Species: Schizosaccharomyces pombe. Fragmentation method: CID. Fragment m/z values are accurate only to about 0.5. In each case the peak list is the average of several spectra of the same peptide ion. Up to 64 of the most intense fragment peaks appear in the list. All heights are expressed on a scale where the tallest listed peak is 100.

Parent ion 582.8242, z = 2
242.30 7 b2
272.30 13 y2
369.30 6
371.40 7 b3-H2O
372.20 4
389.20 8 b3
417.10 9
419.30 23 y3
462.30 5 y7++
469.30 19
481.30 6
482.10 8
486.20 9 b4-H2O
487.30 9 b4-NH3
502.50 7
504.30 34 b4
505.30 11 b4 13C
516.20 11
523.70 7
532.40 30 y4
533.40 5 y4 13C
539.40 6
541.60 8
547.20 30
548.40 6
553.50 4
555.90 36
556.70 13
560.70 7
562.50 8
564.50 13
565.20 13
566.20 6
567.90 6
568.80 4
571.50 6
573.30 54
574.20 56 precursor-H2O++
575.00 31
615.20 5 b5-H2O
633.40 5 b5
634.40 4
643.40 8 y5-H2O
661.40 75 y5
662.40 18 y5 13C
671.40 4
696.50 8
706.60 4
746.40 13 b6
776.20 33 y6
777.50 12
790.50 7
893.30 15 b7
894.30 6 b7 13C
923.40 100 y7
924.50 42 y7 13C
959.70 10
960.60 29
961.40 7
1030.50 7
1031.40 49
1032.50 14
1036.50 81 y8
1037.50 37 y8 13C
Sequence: KLFDEIFPR
Assignment confidence: 99%
PTMs: none
Calculated monoisotopic mass: 1163.6339 Da
Bonds covered: 7 of 8
From protein: Probable asparagine synthetase [glutamine-hydrolyzing] (asn1, P78753)
Position in protein: 515-523
Residues the ladder does not order: P8-R9